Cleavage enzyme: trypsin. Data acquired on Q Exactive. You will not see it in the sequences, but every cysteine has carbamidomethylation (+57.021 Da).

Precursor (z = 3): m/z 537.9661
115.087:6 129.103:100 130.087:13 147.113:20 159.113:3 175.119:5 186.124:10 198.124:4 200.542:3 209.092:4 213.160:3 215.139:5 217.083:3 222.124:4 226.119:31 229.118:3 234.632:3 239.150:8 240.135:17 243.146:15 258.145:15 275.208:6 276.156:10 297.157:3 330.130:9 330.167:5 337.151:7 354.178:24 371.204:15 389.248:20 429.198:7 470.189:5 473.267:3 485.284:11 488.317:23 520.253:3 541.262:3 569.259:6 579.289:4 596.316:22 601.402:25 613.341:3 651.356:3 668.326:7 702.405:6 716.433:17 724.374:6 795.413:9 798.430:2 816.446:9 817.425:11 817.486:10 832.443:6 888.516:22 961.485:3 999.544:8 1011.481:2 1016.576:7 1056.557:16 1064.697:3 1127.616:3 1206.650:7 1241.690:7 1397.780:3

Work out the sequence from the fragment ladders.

The precursor appears at m/z 537.9661 with charge 3+; its neutral mass is 1610.876 Da.

y ladder as read from the C-terminus, with water plus a proton (19.018) as the base:
y1 147.113: +128.095 = K
y2 275.208: +128.095 = K
y3 389.248: +114.040 = N
y4 488.317: +99.069 = V
y5 601.402: +113.085 = L/I
y6 716.433: +115.031 = D
y7 817.486: +101.053 = T
y8 888.516: +71.030 = A
y9 1016.576: +128.060 = Q
y11 1241.690: +225.114 = possibly P + Q
Last y ion to whole peptide (MH+): 370.19 = a gap that this step does not resolve

The b-ion series, read from the N-terminus, with a start of 1.007 (one proton):
b2 186.124: +185.117 = possibly G + K
b4 371.204: +185.080 = possibly A + N, or G + Q
b6 596.316: +225.112 = possibly P + Q
b7 724.374: +128.058 = Q
b8 795.413: +71.039 = A
b10 1011.481: +216.068 = possibly D + T, or E + S

These singly charged ions give only part of the sequence: [185.117][185.080][225.112]QATDLVNKK. I and L are not distinguished.

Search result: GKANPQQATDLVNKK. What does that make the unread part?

- GK: calculated 185.116, observed 185.117
- AN: calculated 185.080, observed 185.080
- PQ: calculated 225.111, observed 225.112
Its calculated mass is 1610.874 Da, and the precursor gives 1610.876.

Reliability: 99%
Peak annotations: {"129.103": "y1-H2O", "130.087": "y1-NH3", "147.113": "y1", "186.124": "b2", "213.160": "internal LV", "217.083": "internal TD", "226.119": "b5-NH3++", "229.118": "internal DL", "234.632": "b5++", "239.150": "b3-H2O", "240.135": "b3-NH3", "243.146": "internal NK", "275.208": "y2", "330.167": "internal TDL", "354.178": "b4-NH3", "371.204": "b4", "389.248": "y3", "488.317": "y4", "579.289": "b6-NH3", "596.316": "b6", "601.402": "y5", "716.433": "y6", "724.374": "b7", "795.413": "b8", "817.486": "y7", "888.516": "y8", "999.544": "y9-NH3", "1011.481": "b10", "1016.576": "y9", "1127.616": "y10-NH3", "1241.690": "y11"}